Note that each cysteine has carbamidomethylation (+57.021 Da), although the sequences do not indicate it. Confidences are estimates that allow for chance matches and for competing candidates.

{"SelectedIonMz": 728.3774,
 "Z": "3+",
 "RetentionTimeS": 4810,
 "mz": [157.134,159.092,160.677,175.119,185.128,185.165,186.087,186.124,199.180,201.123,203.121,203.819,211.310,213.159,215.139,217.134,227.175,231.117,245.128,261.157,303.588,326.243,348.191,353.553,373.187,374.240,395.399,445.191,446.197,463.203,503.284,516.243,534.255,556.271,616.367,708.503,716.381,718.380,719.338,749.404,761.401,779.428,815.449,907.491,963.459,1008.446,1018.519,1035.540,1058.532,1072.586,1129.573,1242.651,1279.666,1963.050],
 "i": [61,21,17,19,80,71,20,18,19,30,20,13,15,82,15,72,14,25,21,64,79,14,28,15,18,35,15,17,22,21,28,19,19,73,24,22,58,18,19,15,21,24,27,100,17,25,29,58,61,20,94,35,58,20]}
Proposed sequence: ALYPSSVGQPFQGAYLEINK selected as M+1
Confidence: 85%
Alternative assignments: another sequence or form, 15%
Formula: C101H152N24O30
Monoisotopic mass: 2181.1106 Da
Share of listed intensity explained: 43%
Protein's organism: Homo sapiens
Peaks accounted for: 157.134 [a2], 185.128 [b2], 261.157 [y2], 348.191 [b3], 373.187 [int(QPF)], 374.240 [y3], 503.284 [y4], 556.271 [int(PSSVGQ)], 616.367 [y5], 718.380 [b7], 779.428 [y6], 907.491 [y8], 1018.519 [y9-NH3], 1035.540 [y9], 1129.573 [b11-H2O], 1279.666 [y11]

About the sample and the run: The sample derives from Homo sapiens. Sample details: strain: primary adipose-derived stem cells; medium: StemPro E8 serum- and albumin-free medium; time: 24 h preconditioning; method: nanoUPLC C18 reversed phase, Q Exactive Plus, positive mode, label-free. Protease: trypsin. Fragmentation by HCD.